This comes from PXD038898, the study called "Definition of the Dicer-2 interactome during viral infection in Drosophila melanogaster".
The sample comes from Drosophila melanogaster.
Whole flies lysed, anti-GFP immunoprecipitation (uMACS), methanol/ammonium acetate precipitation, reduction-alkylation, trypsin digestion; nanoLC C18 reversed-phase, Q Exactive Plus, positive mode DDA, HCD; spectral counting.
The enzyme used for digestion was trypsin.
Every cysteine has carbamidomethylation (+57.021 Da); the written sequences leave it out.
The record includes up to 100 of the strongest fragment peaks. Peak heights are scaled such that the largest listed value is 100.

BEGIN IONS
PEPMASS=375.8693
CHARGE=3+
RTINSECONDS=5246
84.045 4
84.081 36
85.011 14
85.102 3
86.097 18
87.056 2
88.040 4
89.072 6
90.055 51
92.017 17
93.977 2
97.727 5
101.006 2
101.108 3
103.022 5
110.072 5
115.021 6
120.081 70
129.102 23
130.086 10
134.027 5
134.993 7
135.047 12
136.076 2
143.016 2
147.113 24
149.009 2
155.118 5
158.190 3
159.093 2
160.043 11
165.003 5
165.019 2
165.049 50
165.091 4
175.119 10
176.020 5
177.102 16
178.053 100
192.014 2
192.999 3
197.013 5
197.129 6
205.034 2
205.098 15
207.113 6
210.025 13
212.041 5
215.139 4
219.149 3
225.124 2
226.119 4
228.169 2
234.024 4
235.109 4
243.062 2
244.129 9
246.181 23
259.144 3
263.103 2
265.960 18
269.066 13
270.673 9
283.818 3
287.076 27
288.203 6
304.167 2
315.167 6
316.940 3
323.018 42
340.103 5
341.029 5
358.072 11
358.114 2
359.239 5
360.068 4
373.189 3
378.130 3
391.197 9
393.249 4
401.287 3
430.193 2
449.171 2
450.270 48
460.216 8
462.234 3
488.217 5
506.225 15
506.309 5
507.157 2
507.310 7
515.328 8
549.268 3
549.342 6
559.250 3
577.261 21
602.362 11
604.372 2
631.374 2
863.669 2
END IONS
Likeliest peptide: KDFDAVGFVK (firm)
Modified residues: none
Theoretical neutral mass: 1124.5866 Da
Precursor error: -0.5 ppm
Order not shown by the fragments: K1-D2
Peaks accounted for: y1 at 147.113, y2 at 246.181, y3 at 393.249, y3^2 at 197.129, y4 at 450.270, y5 at 549.342, b2 at 244.129, b3 at 391.197, b4 at 506.225, b5 at 577.261, y1-18 at 129.102, y1-17 at 130.086, y2-18 at 228.169, b2-18 at 226.119, b3-18 at 373.189, b4-18 at 488.217, b5-18 at 559.250, a1 at 101.108, a5 at 549.268, internal VGF at 304.167, internal DFD at 378.130, immonium K-17 at 84.081, immonium D at 88.040, immonium F at 120.081